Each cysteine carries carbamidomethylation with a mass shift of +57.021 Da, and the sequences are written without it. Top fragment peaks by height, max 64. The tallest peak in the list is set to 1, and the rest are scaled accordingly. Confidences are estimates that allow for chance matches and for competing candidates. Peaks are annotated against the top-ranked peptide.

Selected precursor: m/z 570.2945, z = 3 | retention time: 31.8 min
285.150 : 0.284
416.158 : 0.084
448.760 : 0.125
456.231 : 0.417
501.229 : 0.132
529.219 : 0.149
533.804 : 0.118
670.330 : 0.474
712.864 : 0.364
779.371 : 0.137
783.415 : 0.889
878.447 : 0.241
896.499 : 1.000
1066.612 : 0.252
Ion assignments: y(4) at 456.231, y(6) at 670.330, y(7) at 783.415, y(8) at 896.499, y(8)^2+ at 448.760, y(10) at 1066.612, y(10)^2+ at 533.804, y(14)^2+ at 712.864
What it could be:
1) NGIGDADGIIIVDHGSR (0.90)
Calculated mass: 1707.8540 Da
Order not shown by the fragments: N1-I3, G4-D7, G8-I9, V12-D13, H14-R17

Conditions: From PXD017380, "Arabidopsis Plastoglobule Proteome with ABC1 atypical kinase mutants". The specimen is from Arabidopsis thaliana. Sample conditions: strain: Col-0; time: 2.5 weeks growth; medium: soil, 16 hour photoperiod. Enzyme used for proteolysis: trypsin. What were the spectra measured on? Q Exactive.